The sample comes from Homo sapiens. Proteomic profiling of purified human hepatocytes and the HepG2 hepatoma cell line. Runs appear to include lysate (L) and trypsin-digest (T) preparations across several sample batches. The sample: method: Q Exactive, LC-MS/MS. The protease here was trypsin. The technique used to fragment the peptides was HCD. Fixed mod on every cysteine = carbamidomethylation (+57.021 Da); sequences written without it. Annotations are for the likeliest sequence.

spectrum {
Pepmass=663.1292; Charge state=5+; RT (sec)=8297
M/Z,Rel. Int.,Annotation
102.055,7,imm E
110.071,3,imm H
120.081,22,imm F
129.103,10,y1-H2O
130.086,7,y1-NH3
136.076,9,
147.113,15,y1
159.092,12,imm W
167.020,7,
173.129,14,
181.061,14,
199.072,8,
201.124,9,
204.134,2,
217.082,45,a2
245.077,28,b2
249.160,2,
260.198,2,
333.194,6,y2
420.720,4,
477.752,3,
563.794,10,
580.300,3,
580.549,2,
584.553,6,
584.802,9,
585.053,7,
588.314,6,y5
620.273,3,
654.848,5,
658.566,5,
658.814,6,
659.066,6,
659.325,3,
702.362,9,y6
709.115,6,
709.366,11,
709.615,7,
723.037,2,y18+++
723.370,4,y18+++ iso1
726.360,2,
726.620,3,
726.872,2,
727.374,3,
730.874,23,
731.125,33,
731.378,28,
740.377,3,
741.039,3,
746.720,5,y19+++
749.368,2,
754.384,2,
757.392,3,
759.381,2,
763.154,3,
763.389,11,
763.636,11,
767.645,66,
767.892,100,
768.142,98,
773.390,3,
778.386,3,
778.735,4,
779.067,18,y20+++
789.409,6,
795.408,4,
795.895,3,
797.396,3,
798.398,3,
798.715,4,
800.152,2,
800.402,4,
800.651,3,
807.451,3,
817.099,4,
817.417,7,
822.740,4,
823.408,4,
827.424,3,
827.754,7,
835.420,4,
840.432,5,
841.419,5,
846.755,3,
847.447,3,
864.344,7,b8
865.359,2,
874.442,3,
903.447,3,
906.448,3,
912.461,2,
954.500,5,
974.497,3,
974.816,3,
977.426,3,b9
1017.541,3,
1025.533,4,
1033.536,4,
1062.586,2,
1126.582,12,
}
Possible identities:
* DEFSGRGDLPAFHAHRDRGIIFN(deam)NGPTWK: 50%
* DEFSGRGDLPAFHAHRDRGIIFNN(deam)GPTWK: 30%
* DEFSGRGDLPAFHAHRDRGIIFNNGPTWK as its M+1 isotope: 10%
From protein: Cytochrome P450 2E1 (CYP2E1, P05181)
Location: 95-123